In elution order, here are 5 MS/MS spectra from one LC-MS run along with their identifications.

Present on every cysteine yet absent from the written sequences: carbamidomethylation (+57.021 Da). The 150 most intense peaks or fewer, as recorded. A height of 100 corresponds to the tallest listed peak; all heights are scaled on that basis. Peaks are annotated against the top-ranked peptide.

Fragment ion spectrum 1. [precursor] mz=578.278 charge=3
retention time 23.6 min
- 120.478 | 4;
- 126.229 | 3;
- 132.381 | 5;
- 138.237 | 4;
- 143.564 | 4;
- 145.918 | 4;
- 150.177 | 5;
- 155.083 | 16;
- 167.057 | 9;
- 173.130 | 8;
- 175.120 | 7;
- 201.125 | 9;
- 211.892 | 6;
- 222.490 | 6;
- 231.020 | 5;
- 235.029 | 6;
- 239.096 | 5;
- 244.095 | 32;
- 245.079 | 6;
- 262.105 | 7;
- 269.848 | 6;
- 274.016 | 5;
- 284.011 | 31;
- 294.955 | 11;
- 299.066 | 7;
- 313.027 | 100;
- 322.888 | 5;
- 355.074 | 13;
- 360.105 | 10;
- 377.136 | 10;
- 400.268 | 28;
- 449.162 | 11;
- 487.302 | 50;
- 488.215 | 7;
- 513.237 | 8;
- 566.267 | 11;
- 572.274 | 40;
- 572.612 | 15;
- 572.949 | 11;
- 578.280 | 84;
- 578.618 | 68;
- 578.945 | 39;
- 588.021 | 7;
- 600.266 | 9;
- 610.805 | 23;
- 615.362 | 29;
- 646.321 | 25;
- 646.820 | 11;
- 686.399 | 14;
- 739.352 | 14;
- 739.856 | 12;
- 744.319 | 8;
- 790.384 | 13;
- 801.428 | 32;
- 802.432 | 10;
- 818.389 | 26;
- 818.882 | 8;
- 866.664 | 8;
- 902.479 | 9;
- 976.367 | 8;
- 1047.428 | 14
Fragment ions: y1 = 175.120 | y3 = 400.268 | y4 = 487.302 | y5 = 615.362 | y6 = 686.399 | y7 = 801.428 | y8 = 902.479 | y12²⁺ = 610.805 | y13²⁺ = 646.321 | y15²⁺ = 739.352 | y17²⁺ = 818.389 | b2 = 155.083 | b6 = 513.237 | b7 = 600.266 | b9 = 744.319 | b12 = 1047.428 | precursor-H2O³⁺ = 572.274 | precursor³⁺ = 578.280 | precursor-H2O³⁺ iso1 = 572.612 | precursor-H2O³⁺ iso2 = 572.949 | precursor³⁺ iso1 = 578.618 | y13²⁺ iso1 = 646.820 | y15²⁺ iso1 = 739.856 | y7 iso1 = 802.432
Call: PGTGEASSGSTDAQSPKR - confident
Molecular formula: C68H113N23O30 | Monoisotopic mass: 1731.8024 Da | Matched intensity: 56% | Order not shown by the fragments: G4-E5, S8-G9, P16-K17

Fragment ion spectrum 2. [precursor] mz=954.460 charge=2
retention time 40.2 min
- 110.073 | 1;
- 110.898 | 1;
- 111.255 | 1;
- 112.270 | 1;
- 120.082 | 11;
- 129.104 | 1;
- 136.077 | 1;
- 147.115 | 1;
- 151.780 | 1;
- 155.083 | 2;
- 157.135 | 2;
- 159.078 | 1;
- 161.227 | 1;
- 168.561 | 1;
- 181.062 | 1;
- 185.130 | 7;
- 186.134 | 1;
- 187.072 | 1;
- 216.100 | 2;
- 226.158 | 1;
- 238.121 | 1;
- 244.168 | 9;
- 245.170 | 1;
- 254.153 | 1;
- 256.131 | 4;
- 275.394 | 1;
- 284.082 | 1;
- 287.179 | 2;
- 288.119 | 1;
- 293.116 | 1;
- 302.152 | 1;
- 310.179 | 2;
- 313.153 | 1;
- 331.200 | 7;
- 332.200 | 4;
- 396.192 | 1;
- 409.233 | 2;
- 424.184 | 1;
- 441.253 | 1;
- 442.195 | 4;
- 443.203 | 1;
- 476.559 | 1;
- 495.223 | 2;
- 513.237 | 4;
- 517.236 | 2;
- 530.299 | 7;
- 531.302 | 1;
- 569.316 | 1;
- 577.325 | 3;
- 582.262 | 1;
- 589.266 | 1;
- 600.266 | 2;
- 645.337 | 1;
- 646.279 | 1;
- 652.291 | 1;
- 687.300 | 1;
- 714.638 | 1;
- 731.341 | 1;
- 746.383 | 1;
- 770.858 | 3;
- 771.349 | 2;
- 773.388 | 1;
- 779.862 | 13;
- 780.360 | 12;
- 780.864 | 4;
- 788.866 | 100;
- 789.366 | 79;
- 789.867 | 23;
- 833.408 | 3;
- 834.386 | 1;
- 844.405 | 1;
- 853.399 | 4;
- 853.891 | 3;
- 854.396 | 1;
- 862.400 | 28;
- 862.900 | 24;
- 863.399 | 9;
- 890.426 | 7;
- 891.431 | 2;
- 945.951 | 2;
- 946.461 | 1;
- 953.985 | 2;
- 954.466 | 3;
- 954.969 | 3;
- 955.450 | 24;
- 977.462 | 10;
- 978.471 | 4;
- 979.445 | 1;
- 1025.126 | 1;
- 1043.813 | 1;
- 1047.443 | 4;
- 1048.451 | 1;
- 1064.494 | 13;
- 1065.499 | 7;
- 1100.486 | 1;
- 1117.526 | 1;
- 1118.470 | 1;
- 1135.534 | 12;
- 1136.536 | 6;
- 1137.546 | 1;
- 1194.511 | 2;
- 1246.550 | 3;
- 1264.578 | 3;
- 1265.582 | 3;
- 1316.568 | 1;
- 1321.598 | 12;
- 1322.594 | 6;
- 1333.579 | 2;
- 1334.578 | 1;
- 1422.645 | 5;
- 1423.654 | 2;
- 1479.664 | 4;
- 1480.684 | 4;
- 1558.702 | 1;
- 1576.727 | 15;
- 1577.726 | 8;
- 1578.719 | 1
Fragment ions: y1 = 147.115 | y2 = 244.168 | y3 = 331.200 | y5 = 530.299 | y8 = 833.408 | y9 = 890.426 | y10 = 977.462 | y11 = 1064.494 | y12 = 1135.534 | y13 = 1264.578 | y14 = 1321.598 | y15 = 1422.645 | y16 = 1479.664 | y17 = 1576.727 | y17²⁺ = 788.866 | y18²⁺ = 862.400 | b2 = 185.130 | b8 = 773.388 | y1-H2O = 129.104 | y2-H2O = 226.158 | y4-H2O = 441.253 | y12-H2O = 1117.526 | y17-H2O = 1558.702 | y17-H2O²⁺ = 779.862 | y18-H2O²⁺ = 853.399 | b6-H2O = 569.316 | a2 = 157.135 | precursor-NH3²⁺ = 945.951 | precursor²⁺ = 954.466 | PG internal = 155.083 | GT internal = 159.078 | GE internal = 187.072 | QS internal = 216.100 | PGT-H2O internal = 238.121 | PGT internal = 256.131 | FPG internal = 302.152 | QSP internal = 313.153 | PGTGE internal = 442.195 | PGTGEA internal = 513.237 | imm. F = 120.082 | b2 iso1 = 186.134 | y2 iso1 = 245.170 | PGTGE internal iso1 = 443.203 | y5 iso1 = 531.302 | y17-H2O²⁺ iso1 = 780.360 | y17-H2O²⁺ iso2 = 780.864 | y17²⁺ iso1 = 789.366 | y17²⁺ iso2 = 789.867 | y18²⁺ iso1 = 862.900 | y18²⁺ iso2 = 863.399 | y9 iso1 = 891.431 | precursor²⁺ iso1 = 954.969 | y10 iso1 = 978.471 | y11 iso1 = 1065.499 | y12 iso1 = 1136.536 | y12 iso2 = 1137.546 | y13 iso1 = 1265.582 | y14 iso1 = 1322.594 | y15 iso1 = 1423.654 | y17 iso1 = 1577.726 | y17 iso2 = 1578.719
Call: LAFPGTGEASSGSTDAQSPK - confident
Molecular formula: C80H126N22O32 | Monoisotopic mass: 1906.8908 Da | Matched intensity: 84% | Order not shown by the fragments: L1-A2, S13-D15, A16-Q17

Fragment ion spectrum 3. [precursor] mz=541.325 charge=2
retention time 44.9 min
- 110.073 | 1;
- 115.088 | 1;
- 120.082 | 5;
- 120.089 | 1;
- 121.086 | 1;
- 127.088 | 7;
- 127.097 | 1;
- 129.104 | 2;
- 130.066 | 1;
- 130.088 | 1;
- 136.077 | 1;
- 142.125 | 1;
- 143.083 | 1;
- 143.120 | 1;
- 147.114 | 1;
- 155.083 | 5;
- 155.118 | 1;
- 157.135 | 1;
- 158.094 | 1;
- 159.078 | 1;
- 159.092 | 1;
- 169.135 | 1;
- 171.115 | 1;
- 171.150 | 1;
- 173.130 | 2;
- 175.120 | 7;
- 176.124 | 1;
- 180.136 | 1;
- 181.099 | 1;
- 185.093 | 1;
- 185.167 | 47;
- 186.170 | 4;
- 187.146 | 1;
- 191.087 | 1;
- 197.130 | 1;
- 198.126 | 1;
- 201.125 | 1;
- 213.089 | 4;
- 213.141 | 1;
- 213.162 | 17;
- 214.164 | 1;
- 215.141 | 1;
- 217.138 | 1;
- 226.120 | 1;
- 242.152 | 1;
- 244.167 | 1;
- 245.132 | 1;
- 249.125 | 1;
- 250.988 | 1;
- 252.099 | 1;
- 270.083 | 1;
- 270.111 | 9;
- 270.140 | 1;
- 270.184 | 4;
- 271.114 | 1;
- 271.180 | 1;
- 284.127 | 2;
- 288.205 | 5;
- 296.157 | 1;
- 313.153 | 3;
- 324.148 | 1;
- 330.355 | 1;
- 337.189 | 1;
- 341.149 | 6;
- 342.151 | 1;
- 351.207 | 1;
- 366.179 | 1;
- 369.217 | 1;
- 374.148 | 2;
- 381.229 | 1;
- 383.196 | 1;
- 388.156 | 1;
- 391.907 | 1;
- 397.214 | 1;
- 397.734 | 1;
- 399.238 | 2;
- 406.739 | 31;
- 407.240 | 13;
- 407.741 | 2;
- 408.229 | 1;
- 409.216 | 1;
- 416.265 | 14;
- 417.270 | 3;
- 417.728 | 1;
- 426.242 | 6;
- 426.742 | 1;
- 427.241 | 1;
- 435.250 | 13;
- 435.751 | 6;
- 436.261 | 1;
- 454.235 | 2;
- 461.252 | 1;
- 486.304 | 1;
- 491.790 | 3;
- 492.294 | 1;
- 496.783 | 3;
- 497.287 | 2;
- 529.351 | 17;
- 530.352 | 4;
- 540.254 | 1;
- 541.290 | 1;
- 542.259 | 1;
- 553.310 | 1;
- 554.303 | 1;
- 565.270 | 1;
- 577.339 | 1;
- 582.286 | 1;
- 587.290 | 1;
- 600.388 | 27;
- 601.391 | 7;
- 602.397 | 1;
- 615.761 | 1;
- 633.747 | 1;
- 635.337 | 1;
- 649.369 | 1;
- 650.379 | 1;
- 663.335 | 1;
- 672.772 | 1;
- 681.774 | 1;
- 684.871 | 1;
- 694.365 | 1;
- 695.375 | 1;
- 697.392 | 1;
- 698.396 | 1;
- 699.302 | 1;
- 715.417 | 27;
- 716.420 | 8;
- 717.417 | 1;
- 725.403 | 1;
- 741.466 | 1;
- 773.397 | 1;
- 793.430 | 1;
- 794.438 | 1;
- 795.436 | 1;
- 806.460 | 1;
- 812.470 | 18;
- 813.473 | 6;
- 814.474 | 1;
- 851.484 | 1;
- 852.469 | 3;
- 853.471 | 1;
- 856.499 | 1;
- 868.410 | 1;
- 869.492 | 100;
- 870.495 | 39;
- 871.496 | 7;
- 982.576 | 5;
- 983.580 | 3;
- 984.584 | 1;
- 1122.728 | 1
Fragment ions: y1 = 175.120 | y2 = 288.205 | y3 = 416.265 | y4 = 529.351 | y5 = 600.388 | y6 = 715.417 | y7 = 812.470 | y7²⁺ = 406.739 | y8 = 869.492 | y8²⁺ = 435.250 | y9 = 982.576 | y9²⁺ = 491.790 | b2 = 213.162 | b3 = 270.184 | y1-NH3 = 158.094 | y2-NH3 = 271.180 | y3-NH3 = 399.238 | y6-NH3 = 698.396 | y7-NH3 = 795.436 | y7-H2O²⁺ = 397.734 | y8-H2O = 851.484 | y8-NH3 = 852.469 | y8-H2O²⁺ = 426.242 | a2 = 185.167 | GP-CO internal = 127.088 | LG-CO internal = 143.120 | GP internal = 155.083 | LG internal = 171.115 | PD-CO internal = 185.093 | PD internal = 213.089 | IQ internal = 242.152 | GPD internal = 270.111 | PDA internal = 284.127 | GPDA internal = 341.149 | LGPD internal = 383.196 | PDAI internal = 397.214 | y1 iso1 = 176.124 | a2 iso1 = 186.170 | b2 iso1 = 214.164 | GPD internal iso1 = 271.114 | GPDA internal iso1 = 342.151 | y7²⁺ iso1 = 407.240 | y7²⁺ iso2 = 407.741 | y3 iso1 = 417.270 | y8-H2O²⁺ iso1 = 426.742 | y8-H2O²⁺ iso2 = 427.241 | y8²⁺ iso1 = 435.751 | y9²⁺ iso1 = 492.294 | y4 iso1 = 530.352 | y5 iso1 = 601.391 | y5 iso2 = 602.397 | y6 iso1 = 716.420 | y6 iso2 = 717.417 | y7 iso1 = 813.473 | y7 iso2 = 814.474 | y8-NH3 iso1 = 853.471 | y8 iso1 = 870.495 | y8 iso2 = 871.496 | y9 iso1 = 983.580 | y9 iso2 = 984.584
Call: VLGPDAIQLR - confident
Molecular formula: C48H84N14O14 | Monoisotopic mass: 1080.6291 Da | Matched intensity: 89% | Order not shown by the fragments: none

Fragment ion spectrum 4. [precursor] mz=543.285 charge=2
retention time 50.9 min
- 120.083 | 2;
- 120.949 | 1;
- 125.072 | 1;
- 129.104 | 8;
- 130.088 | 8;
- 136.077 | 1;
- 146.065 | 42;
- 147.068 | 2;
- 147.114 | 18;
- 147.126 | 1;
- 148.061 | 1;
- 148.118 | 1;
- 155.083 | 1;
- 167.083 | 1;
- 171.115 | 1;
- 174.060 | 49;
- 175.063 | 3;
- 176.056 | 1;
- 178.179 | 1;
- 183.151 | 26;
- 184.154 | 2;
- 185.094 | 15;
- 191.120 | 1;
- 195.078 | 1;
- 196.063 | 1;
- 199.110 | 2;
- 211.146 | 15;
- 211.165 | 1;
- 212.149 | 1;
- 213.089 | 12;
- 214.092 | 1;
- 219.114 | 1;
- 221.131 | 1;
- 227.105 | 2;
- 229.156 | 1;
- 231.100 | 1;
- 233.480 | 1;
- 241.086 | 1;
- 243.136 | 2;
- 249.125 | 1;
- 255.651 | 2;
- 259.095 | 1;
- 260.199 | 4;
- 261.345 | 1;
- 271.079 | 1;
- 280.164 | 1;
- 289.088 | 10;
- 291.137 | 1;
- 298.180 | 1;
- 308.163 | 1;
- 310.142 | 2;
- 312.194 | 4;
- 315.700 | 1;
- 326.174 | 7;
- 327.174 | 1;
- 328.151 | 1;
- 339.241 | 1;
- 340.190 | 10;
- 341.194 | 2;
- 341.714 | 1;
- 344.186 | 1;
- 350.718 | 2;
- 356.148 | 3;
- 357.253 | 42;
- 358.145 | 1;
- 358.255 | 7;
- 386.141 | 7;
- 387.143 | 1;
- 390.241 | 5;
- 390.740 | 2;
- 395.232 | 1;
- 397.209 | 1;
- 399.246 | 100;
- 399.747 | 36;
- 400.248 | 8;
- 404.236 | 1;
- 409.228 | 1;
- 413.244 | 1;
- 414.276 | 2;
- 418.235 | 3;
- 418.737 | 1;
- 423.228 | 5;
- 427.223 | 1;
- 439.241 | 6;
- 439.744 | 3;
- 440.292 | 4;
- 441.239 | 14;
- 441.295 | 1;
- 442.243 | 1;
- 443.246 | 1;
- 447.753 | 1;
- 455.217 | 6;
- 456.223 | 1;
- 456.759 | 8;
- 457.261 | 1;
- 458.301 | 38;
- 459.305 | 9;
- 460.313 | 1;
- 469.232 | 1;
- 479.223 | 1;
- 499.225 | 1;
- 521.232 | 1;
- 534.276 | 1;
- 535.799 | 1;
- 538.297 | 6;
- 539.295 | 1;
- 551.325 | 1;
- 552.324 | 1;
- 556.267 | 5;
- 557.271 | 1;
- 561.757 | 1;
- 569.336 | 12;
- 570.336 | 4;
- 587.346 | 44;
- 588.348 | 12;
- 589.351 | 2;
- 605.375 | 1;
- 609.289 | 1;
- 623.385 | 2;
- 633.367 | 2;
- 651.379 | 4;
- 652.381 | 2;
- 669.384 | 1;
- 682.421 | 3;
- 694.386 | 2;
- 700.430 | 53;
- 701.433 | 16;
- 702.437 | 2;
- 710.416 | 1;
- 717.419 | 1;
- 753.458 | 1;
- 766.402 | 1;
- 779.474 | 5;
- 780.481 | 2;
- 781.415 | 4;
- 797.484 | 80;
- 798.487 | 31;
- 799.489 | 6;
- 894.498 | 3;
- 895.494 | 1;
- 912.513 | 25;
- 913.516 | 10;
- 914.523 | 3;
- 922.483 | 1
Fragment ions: y1 = 147.114 | y2 = 260.199 | y3 = 357.253 | y4 = 458.301 | y5 = 587.346 | y6 = 700.430 | y6²⁺ = 350.718 | y7 = 797.484 | y7²⁺ = 399.246 | y8 = 912.513 | y8²⁺ = 456.759 | b1 = 174.060 | b2 = 289.088 | b3 = 386.141 | b4 = 499.225 | y1-H2O = 129.104 | y1-NH3 = 130.088 | y3-H2O = 339.241 | y4-H2O = 440.292 | y5-H2O = 569.336 | y6-H2O = 682.421 | y6-H2O²⁺ = 341.714 | y7-H2O = 779.474 | y7-H2O²⁺ = 390.241 | y8-H2O = 894.498 | y8-H2O²⁺ = 447.753 | b2-H2O = 271.079 | a1 = 146.065 | a3 = 358.145 | precursor-H2O²⁺ = 534.276 | TP-CO internal = 171.115 | PL-CO internal = 183.151 | DP-CO internal = 185.094 | TP internal = 199.110 | PL internal = 211.146 | DP internal = 213.089 | ET internal = 231.100 | LE internal = 243.136 | ETP-H2O internal = 310.142 | TPI internal = 312.194 | DPL internal = 326.174 | ETP internal = 328.151 | PLE internal = 340.190 | LET internal = 344.186 | PLET internal = 441.239 | DPLE internal = 455.217 | PLETPI internal = 651.379 | a1 iso1 = 147.068 | y1 iso1 = 148.118 | b1 iso1 = 175.063 | PL-CO internal iso1 = 184.154 | PL internal iso1 = 212.149 | DP internal iso1 = 214.092 | PLE internal iso1 = 341.194 | y3 iso1 = 358.255 | b3 iso1 = 387.143 | y7-H2O²⁺ iso1 = 390.740 | y7²⁺ iso1 = 399.747 | y7²⁺ iso2 = 400.248 | y4-H2O iso1 = 441.295 | PLET internal iso1 = 442.243 | PLET internal iso2 = 443.246 | DPLE internal iso1 = 456.223 | y8²⁺ iso1 = 457.261 | y4 iso1 = 459.305 | y5-H2O iso1 = 570.336 | y5 iso1 = 588.348 | y5 iso2 = 589.351 | PLETPI internal iso1 = 652.381 | y6 iso1 = 701.433 | y6 iso2 = 702.437 | y7-H2O iso1 = 780.481 | y7 iso1 = 798.487 | y7 iso2 = 799.489 | y8-H2O iso1 = 895.494 | y8 iso1 = 913.516 | y8 iso2 = 914.523
Call: (ac)-MDPLETPIK - confident
Molecular formula: C48H80N10O16S | Monoisotopic mass: 1084.5474 Da | Matched intensity: 91% | Order not shown by the fragments: none

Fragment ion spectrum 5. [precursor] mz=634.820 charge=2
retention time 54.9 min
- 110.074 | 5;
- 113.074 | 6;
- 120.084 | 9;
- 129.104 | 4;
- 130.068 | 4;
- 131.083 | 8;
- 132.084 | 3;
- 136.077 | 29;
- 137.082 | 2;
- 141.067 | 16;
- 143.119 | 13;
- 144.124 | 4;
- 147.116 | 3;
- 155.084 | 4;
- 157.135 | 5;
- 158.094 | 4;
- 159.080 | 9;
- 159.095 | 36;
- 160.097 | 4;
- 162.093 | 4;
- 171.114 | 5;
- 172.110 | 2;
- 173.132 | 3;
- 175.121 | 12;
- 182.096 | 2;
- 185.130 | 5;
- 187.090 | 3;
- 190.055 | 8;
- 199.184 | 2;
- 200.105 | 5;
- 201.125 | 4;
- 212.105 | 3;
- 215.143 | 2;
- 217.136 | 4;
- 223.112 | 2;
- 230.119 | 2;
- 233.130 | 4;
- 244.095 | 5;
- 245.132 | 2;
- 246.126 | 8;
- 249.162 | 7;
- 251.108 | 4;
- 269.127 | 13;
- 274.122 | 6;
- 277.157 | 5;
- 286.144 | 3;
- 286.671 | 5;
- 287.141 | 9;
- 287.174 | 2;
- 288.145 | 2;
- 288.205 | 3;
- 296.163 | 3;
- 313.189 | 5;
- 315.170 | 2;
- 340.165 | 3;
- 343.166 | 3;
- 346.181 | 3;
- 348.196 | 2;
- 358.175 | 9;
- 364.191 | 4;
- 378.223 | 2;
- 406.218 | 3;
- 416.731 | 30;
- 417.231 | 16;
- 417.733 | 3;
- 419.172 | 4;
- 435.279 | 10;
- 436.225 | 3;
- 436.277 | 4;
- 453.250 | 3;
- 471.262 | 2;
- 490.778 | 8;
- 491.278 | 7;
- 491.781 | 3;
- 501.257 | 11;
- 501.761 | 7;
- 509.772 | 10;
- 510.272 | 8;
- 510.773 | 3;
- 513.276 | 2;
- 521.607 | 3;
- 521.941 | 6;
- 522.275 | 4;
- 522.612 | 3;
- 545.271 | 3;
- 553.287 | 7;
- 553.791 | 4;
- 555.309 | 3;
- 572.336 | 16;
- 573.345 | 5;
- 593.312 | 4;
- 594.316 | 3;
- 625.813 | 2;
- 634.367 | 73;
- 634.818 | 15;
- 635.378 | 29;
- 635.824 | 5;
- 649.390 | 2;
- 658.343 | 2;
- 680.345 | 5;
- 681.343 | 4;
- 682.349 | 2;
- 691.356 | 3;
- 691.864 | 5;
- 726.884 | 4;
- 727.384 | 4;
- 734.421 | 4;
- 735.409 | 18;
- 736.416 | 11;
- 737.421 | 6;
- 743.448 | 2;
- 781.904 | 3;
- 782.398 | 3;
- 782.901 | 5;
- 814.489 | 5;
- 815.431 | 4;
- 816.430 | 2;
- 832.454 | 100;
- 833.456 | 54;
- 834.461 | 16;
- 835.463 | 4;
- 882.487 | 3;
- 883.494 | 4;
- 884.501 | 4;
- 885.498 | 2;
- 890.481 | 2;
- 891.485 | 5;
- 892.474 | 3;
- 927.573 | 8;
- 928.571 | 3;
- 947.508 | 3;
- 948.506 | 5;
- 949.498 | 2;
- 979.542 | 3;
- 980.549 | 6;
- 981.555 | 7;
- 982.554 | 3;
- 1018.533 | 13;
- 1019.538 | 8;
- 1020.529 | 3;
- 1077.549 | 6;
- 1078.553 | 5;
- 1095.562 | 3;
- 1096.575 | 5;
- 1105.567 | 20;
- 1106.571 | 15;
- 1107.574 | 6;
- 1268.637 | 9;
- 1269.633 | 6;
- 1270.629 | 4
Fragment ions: y1 = 175.121 | y2 = 288.205 | y3 = 435.279 | y4 = 572.336 | y4²⁺ = 286.671 | y6 = 832.454 | y6²⁺ = 416.731 | y7 = 1018.533 | y7²⁺ = 509.772 | y8 = 1105.567 | y8²⁺ = 553.287 | b2 = 251.108 | y1-NH3 = 158.094 | y4-NH3 = 555.309 | y6-NH3 = 815.431 | y7-NH3²⁺ = 501.257 | b3-H2O = 419.172 | a2 = 223.112 | precursor-H2O²⁺ = 625.813 | precursor²⁺ = 634.818 | precursor = 1268.637 | SW-CO internal = 246.126 | SW internal = 274.122 | PYHFL internal = 658.343 | imm. H = 110.074 | imm. F = 120.084 | imm. Y = 136.077 | imm. W = 159.095 | imm. Y iso1 = 137.082 | imm. W iso1 = 160.097 | y4²⁺ iso1 = 287.174 | y6²⁺ iso1 = 417.231 | y6²⁺ iso2 = 417.733 | y7-NH3²⁺ iso1 = 501.761 | y7²⁺ iso1 = 510.272 | y7²⁺ iso2 = 510.773 | y8²⁺ iso1 = 553.791 | y4 iso1 = 573.345 | y6-NH3 iso1 = 816.430 | y6 iso1 = 833.456 | y6 iso2 = 834.461 | y6 iso3 = 835.463 | y7 iso1 = 1019.538 | y8 iso1 = 1106.571 | y8 iso2 = 1107.574 | precursor iso1 = 1269.633 | precursor iso2 = 1270.629
Call: YSWPYHFLR - confident
Molecular formula: C64H81N15O13 | Monoisotopic mass: 1267.6138 Da | Matched intensity: 50% | Order not shown by the fragments: P4-Y5

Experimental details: In terms of species, the sample is from Homo sapiens. Fragmentation: HCD.